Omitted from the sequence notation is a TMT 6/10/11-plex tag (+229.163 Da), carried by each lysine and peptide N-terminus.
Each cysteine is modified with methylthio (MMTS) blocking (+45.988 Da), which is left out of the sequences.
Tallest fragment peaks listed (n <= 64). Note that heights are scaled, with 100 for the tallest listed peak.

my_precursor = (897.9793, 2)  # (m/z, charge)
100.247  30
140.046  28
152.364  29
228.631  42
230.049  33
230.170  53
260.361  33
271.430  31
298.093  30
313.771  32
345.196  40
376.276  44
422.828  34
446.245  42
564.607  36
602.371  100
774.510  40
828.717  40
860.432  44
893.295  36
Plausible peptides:
#1 DTWVEFWPEK, probability 0.99
Calculated mass: 1793.9394 Da | Error: +2.6 ppm
Interpreted peaks:
mz,ion
376.276,y1+
602.371,y3+
345.196,b1+
446.245,b2+
860.432,b5+
230.170,cleaved tag

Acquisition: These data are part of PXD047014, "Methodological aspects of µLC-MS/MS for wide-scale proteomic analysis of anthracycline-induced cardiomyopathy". Material from Oryctolagus cuniculus was analysed. Experimental condition: strain: New Zealand White; material: left ventricular myocardium; tmt channels: daunorubicin-treated and saline control, 3 animals each. The enzyme used for digestion was trypsin. The instrument in this experiment was Q Exactive; ions were fragmented by HCD.